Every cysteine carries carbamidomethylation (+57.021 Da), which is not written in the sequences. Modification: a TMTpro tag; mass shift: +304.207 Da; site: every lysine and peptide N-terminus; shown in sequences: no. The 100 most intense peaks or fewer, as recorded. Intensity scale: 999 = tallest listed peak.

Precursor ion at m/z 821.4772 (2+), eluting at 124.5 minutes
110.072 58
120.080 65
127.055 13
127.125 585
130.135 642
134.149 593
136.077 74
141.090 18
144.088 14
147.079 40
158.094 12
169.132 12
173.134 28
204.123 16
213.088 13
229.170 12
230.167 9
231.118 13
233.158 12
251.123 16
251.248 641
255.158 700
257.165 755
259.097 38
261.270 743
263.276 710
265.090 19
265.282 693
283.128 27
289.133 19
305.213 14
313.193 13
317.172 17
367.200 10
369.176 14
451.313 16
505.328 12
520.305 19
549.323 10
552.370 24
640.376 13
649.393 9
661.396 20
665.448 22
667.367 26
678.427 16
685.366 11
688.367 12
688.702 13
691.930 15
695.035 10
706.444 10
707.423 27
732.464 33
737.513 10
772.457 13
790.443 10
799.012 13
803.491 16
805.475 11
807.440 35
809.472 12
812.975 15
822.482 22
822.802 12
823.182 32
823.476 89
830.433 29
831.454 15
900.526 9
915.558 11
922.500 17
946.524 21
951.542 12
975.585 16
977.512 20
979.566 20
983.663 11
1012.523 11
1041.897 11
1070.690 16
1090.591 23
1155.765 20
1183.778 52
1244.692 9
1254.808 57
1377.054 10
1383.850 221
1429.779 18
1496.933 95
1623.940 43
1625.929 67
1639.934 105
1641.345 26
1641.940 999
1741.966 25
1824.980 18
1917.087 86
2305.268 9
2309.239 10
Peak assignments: 451.313 is y1 +K, 552.370 is y2 +T, 665.448 is y3 +L, 975.585 is y5 +YF, 520.305 is b2 +SQ, 667.367 is b3 +F, 830.433 is b4 +Y, 977.512 is b5 +F, 1090.591 is b6 +L, 812.975 is parent-NH3²⁺, 1641.940 is parent, 120.080 is imm F, 136.077 is imm Y, 305.213 is tag ion, 127.125 is tag reporter, 130.135 is tag reporter, 134.149 is tag reporter
Best match: SQFYFLTK
Match probability: 0.90
Formula: C67[13C]14H122N12[15N]4O19; Monoisotopic mass: 1640.9423 Da; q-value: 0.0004; Precursor neutral mass: 1640.940 Da; Stretches of unproven order: S1-Q2
Another precursor seems to contribute: KFVSLAELQ/2 at m/z 822.01, with 1070.690 is b4, 1254.808 is b6, 1383.850 is b7, 1496.933 is b8

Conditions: The sample was sourced from Cricetulus griseus. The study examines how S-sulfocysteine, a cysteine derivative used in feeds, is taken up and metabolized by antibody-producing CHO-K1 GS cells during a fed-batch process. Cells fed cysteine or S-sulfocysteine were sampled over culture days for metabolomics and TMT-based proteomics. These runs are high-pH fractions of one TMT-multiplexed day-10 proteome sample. Recorded for this sample: run type: fraction series; strain: CHO-K1 GS; material: cells; extract: tryptic peptides, high pH reversed-phase fraction; fraction: fraction 4. The protease here was trypsin. Instrument = timsTOF Pro.